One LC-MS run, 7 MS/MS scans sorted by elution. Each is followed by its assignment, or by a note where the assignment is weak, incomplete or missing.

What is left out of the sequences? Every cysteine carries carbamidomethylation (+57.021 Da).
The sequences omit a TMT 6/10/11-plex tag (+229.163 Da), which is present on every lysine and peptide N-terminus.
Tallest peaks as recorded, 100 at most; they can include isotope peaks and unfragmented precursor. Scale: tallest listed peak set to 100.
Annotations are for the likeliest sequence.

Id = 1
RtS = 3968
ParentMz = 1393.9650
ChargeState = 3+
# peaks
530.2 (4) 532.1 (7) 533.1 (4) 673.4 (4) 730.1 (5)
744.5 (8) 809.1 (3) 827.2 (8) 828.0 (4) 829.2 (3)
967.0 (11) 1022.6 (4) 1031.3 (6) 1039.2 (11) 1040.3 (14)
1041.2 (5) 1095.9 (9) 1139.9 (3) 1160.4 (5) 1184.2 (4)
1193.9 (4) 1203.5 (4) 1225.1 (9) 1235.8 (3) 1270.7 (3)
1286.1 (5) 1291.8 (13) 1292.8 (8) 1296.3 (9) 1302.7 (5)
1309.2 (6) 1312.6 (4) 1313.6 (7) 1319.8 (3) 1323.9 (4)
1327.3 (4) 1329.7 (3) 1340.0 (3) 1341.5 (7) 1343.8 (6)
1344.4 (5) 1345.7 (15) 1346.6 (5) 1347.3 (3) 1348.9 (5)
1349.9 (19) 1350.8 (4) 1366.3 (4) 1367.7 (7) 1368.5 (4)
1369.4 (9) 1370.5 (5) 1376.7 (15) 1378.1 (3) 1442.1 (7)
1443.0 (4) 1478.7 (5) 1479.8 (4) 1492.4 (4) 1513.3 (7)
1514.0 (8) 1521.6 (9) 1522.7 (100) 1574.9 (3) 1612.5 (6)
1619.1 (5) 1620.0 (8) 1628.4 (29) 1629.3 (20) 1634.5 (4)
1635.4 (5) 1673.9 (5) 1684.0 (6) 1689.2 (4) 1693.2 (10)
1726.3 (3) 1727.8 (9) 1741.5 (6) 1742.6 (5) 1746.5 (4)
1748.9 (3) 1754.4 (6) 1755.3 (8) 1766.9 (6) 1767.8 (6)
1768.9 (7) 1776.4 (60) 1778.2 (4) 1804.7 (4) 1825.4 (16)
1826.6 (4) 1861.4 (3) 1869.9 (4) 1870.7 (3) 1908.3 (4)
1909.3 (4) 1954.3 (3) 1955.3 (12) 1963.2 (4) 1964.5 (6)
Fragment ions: 530.2 y5; 1345.7 y10; 1095.9 y18++; 1521.6 y27++; 1825.4 b30++; 1727.8 y14-H2O; 1376.7 y24-H2O++; 967.0 y25+++ or y16++
Proposed peptides:
1. NSTPS[Phospho]EPDSGQGPPAEEEEGEEEAAKEEAEAQGVR as its M+1 isotope, possible, 50%
2. NST[Phospho]PSEPDSGQGPPAEEEEGEEEAAKEEAEAQGVR as its M+1 isotope, unlikely, 15%
3. NSTPSEPDS[Phospho]GQGPPAEEEEGEEEAAKEEAEAQGVR as its M+1 isotope, unlikely, 10%
4. NS[Phospho]TPSEPDSGQGPPAEEEEGEEEAAKEEAEAQGVR as its M+1 isotope, unlikely, 10%
5. something else, unlikely, 15%

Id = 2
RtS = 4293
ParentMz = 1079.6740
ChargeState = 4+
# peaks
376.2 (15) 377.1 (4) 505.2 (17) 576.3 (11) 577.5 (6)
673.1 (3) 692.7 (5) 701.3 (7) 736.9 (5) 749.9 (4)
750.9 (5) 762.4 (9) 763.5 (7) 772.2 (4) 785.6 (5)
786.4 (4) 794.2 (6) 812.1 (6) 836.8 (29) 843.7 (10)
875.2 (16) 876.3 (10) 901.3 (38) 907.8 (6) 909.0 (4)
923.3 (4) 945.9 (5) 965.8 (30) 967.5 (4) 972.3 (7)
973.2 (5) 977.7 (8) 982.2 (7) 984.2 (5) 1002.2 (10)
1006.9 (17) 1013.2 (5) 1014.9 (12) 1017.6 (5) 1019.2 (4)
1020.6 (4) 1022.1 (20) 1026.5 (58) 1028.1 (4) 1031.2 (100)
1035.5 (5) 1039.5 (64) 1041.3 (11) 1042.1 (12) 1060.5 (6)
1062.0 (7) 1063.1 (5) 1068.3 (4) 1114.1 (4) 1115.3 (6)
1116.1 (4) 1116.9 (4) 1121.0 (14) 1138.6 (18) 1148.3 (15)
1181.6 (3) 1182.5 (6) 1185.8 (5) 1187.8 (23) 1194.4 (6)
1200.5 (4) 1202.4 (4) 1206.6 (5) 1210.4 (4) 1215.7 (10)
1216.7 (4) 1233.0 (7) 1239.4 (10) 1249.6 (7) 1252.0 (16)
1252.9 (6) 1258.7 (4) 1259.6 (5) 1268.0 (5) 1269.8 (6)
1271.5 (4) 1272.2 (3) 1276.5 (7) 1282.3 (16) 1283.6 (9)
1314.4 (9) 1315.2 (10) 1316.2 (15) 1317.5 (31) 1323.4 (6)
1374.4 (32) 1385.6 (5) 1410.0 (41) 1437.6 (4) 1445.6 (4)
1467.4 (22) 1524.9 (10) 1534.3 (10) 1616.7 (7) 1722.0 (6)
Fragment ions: 376.2 y1; 576.3 y3; 692.7 y9++; 843.7 y12++; 907.8 y13++; 762.4 b5; 875.2 b6; 836.8 b13++; 901.3 b14++; 965.8 b15++; 1039.5 b16++; 1252.0 b19++; 1316.2 b20++; 701.3 y10-H3PO4++; 794.2 y12-H3PO4++; 923.3 y14-H3PO4++; 1259.6 a10; 505.2 y2 or b3; 876.3 b6 13C
Proposed peptides:
1. M[Oxidation]AGQEIPEEGREVEEFS[Phospho]EEEDADDS[Phospho]DDS[Phospho]EAEK, probable, 90%
Bonds covered: 11 of 31

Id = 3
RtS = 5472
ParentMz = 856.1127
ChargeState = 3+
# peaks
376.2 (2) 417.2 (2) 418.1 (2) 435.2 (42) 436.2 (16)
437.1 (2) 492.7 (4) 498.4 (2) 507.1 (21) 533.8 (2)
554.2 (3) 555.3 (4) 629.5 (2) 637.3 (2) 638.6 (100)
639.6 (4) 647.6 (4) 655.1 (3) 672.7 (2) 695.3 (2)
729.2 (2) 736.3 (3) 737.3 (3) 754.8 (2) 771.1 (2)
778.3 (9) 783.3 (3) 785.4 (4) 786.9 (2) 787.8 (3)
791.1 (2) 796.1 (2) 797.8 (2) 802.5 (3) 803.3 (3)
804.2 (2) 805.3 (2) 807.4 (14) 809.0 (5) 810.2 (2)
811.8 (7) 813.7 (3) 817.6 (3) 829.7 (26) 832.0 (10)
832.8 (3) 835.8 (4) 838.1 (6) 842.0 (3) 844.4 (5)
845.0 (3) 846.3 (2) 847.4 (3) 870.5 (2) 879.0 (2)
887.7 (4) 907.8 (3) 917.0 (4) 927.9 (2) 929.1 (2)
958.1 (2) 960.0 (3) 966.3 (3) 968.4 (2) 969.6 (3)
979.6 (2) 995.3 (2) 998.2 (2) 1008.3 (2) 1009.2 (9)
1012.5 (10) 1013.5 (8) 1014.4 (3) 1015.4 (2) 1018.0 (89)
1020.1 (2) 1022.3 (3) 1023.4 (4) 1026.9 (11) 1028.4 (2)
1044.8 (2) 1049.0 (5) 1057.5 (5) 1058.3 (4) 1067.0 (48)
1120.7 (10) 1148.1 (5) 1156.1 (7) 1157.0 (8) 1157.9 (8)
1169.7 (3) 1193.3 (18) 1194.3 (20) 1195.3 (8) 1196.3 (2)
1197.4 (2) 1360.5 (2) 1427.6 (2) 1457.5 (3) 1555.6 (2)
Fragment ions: 435.2 y3; 1193.3 y10; 1360.5 y11; 1457.5 y12; 778.3 y13++; 1120.7 y17++; 554.2 b3; 1012.5 b5; 507.1 b5++; 785.4 b10++; 1009.2 b14++; 1067.0 b15++; 638.6 b8-H3PO4++; 960.0 b14-H3PO4++; 1018.0 b15-H3PO4++; 436.2 y3 13C; 1013.5 b5 13C
Proposed peptides:
1. PNLTKPPS[Phospho]PVTCVSDPYR, confident, 98%
Bonds covered: 9 of 17
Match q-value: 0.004

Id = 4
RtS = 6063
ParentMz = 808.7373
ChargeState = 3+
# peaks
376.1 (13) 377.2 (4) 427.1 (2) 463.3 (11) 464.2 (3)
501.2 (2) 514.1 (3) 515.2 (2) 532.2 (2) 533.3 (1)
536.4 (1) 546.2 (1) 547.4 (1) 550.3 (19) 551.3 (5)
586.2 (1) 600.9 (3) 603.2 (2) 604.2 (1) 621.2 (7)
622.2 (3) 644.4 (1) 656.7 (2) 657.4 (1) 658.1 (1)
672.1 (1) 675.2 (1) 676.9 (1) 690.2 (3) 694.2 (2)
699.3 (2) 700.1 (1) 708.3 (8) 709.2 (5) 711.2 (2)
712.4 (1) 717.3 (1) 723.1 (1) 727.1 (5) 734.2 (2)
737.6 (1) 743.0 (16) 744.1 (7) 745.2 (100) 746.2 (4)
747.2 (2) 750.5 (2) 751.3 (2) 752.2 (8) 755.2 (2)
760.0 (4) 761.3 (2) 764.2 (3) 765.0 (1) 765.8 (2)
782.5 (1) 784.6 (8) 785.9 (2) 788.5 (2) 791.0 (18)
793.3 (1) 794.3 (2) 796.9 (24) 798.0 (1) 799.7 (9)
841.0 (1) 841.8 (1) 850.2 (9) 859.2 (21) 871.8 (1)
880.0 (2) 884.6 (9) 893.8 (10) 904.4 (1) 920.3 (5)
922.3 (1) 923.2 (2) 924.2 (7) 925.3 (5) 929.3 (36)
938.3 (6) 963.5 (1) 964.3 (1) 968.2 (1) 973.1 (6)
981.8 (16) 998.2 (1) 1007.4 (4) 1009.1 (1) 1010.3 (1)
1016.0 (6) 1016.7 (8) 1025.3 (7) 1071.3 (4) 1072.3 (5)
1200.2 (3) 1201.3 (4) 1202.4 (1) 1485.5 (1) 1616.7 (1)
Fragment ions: 376.1 y1; 463.3 y2; 550.3 y3; 621.2 y4; 708.3 y5; 924.2 b6; 1071.3 b7; 859.2 b13++; 981.8 b16++; 603.2 y4-H2O; 690.2 y5-H2O; 699.3 b10-H2O++; 743.0 b11-H2O++; 929.3 b15-H2O++; 1016.0 b17-H2O++; 799.7 b12-H2O++ or b12-NH3++; 850.2 b13-H2O++ or b13-NH3++; 893.8 b14-H2O++ or b14-NH3++; 377.2 y1 13C; 464.2 y2 13C; 551.3 y3 13C; 622.2 y4 13C; 709.2 y5 13C; 925.3 b6 13C
Proposed peptides:
1. TTS[Phospho]PDLFESQSLTSASSK, likely, 80%
2. TT[Phospho]SPDLFESQSLTSASSK, unlikely, 10%
3. T[Phospho]TSPDLFESQSLTSASSK, unlikely, 5%

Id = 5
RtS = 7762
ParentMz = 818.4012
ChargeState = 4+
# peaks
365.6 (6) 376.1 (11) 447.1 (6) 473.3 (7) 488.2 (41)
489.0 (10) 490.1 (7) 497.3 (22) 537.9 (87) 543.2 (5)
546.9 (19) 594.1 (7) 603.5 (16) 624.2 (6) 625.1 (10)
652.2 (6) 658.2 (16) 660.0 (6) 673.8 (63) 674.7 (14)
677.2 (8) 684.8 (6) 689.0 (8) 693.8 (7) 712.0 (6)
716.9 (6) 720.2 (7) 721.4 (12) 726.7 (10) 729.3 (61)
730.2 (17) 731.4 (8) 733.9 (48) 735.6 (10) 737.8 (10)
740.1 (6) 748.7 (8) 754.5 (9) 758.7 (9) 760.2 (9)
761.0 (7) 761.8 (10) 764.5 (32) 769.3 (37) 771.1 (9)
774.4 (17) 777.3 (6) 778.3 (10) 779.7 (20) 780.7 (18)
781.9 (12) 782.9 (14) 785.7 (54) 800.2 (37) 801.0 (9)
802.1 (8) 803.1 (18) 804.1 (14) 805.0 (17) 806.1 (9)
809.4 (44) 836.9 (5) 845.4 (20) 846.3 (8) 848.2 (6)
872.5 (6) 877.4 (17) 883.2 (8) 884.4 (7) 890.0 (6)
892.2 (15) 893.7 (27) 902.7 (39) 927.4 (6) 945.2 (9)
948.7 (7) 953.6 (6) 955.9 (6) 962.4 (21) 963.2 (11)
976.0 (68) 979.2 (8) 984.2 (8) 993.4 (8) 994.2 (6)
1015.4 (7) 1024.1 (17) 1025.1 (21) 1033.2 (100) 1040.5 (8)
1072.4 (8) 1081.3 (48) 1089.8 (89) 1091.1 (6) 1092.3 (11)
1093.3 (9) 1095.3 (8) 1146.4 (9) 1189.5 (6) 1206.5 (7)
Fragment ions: 543.2 y5; 673.8 y12++; 737.8 y13++; 845.4 y15++; 902.7 y16++; 976.0 y17++; 1033.2 y18++; 1089.8 y19++; 1189.5 y21++; 658.2 b4; 729.3 b5; 1146.4 b18++; 1040.5 y19-H3PO4++; 689.0 y13-H3PO4++ or y18+++; 962.4 b15++ or y9-NH3; 730.2 b5 13C
Proposed peptides:
1. VDDVAYTVLNFNSQQPNRPTS[Phospho]APSSPR as its M+1 isotope, possible, 40%
2. VDDVAYTVLNFNSQQPNRPTSAPSS[Phospho]PR as its M+1 isotope, unlikely, 25%
3. VDDVAYTVLNFNSQQPNRPTSAPS[Phospho]SPR as its M+1 isotope, unlikely, 20%
4. VDDVAYTVLNFNSQQPNRPT[Phospho]SAPSSPR as its M+1 isotope, unlikely, 5%

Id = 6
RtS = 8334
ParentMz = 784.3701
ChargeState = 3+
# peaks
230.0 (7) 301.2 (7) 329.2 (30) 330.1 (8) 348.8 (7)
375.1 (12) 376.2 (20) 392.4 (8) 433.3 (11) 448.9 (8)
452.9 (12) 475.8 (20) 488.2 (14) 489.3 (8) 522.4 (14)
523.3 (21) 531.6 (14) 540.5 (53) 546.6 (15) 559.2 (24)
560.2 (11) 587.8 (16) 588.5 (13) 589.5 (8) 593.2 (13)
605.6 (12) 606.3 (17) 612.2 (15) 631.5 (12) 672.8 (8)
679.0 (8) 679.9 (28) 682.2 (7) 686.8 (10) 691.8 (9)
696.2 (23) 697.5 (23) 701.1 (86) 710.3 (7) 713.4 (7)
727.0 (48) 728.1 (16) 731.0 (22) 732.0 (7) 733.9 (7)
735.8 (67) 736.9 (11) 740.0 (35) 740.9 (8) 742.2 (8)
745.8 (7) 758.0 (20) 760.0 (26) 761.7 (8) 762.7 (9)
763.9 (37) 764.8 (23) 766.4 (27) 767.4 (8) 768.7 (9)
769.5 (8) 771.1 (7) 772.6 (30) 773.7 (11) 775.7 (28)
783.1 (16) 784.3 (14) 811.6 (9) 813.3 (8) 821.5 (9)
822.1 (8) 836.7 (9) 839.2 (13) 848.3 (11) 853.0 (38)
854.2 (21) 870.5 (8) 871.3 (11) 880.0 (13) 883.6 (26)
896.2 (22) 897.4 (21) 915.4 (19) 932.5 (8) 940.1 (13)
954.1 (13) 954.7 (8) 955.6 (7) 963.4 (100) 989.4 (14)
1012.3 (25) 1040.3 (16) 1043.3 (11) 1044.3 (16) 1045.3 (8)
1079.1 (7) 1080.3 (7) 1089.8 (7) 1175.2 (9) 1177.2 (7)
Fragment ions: 375.1 y3; 488.2 y4; 559.2 y5; 696.2 y6; 896.2 y8; 448.9 y8++; 1043.3 y9; 522.4 y9++; 587.8 y10++; 701.1 y12++; 870.5 y15++; 963.4 y17++; 329.2 b1; 612.2 b4; 727.0 b5; 1177.2 b9; 932.5 b15++; 763.9 y14-H3PO4++; 821.5 y15-H3PO4++; 710.3 b5-NH3; 540.5 b9-H3PO4++; 605.6 b10-H3PO4++; 735.8 b12-H3PO4++; 301.2 a1; 560.2 y5 13C; 728.1 b5 13C
Proposed peptides:
1. VPGEN[Deamidated]GS[Phospho]PEMFLSHALAER, probable, 90%
Bonds covered: 12 of 18

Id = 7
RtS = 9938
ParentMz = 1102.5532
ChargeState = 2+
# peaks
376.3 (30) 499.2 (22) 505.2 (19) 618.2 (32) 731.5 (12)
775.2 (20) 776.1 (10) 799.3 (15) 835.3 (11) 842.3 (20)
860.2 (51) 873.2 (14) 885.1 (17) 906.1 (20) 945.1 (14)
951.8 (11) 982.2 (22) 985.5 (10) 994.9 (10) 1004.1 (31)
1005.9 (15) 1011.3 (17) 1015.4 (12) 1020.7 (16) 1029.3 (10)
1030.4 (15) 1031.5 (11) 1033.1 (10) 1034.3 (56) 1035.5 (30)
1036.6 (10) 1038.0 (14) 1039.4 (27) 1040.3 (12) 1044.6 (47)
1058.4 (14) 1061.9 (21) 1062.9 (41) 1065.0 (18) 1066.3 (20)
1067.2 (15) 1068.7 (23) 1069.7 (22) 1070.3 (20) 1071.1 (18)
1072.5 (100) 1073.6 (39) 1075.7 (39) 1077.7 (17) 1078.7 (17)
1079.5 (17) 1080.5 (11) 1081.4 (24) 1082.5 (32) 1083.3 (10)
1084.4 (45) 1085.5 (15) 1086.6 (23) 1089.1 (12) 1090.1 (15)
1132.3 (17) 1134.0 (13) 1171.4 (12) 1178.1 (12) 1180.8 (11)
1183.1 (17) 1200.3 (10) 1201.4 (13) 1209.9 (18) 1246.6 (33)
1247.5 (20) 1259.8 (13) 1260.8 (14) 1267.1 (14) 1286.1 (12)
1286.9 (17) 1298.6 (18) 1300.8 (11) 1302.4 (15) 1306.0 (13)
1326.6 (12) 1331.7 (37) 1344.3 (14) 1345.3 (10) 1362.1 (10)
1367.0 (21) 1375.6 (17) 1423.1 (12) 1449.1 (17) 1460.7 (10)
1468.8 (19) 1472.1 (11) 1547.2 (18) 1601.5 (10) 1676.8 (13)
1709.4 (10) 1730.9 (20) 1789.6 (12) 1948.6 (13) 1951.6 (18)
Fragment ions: 376.3 y1; 505.2 y2; 618.2 y3; 731.5 y4; 860.2 y5; 1072.5 y7; 1331.7 y9; 1460.7 y10; 873.2 b5; 1004.1 b6; 1132.3 b7; 1344.3 b9; 842.3 y5-H2O; 1676.8 y12-H3PO4; 499.2 b3-H3PO4; 775.2 b5-H3PO4; 1034.3 b7-H3PO4; 1246.6 b9-H3PO4; 1375.6 b10-H3PO4; 1601.5 b12-H3PO4; 776.1 b5-H3PO4 13C; 1035.5 b7-H3PO4 13C; 1073.6 y7 13C; 1247.5 b9-H3PO4 13C; 1345.3 b9 13C
Proposed peptides:
1. SLS[Phospho]FEMQPDELLEK, possible, 60%
2. S[Phospho]LSFEMQPDELLEK, possible, 40%

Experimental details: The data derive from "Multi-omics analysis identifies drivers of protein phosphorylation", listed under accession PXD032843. Species: Mus musculus. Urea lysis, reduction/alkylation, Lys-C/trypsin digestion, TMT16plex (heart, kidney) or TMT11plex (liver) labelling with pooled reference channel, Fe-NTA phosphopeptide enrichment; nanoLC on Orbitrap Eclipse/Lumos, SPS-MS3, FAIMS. Sample conditions: strain: Collaborative Cross strains (mixed in multiplex); material: liver; treatment: fasted 6 hours; extract: Fe-NTA phosphopeptide enrichment; multiplexed samples: male and female mice of 58 Collaborative Cross strains plus pooled reference. Digestion of the proteins employed trypsin. Fragmentation was done with CID. The fragment scans are low resolution (about ±0.5 m/z).